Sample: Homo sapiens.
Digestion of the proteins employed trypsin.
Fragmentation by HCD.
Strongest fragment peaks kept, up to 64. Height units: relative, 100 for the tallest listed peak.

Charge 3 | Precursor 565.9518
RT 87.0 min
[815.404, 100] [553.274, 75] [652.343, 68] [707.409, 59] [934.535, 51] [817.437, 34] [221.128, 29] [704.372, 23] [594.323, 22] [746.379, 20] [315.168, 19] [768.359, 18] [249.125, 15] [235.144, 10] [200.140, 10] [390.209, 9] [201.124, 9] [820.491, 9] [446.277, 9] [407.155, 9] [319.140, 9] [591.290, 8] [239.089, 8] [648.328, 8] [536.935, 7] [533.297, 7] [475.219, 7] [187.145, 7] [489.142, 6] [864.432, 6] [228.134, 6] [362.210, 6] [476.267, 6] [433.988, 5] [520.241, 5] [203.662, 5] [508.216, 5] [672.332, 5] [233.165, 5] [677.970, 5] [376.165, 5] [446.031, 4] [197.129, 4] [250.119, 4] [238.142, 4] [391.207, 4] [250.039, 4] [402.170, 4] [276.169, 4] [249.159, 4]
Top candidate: TFLYNELYVYNTR [99%]
Modifications: none; Chemical formula: C80H114N18O23; Calculated monoisotopic mass: 1694.8304 Da; Error: +1.9 ppm; Bond coverage: 8 of 12; From protein: Kelch domain-containing protein 4 (KLHDC4, Q8TBB5); Organism: Homo sapiens; Measured neutral mass: 1694.834 Da; Stretches of unproven order: T1-F2, Y4-E6, T12-R13
Fragment ions: y2 276.169; y3 390.209; y4 553.274; y5 652.343; y6 815.404; b2 249.125; b3 362.210; b6 768.359; a2 221.128; int. YNE 407.155; int. LYNE 520.241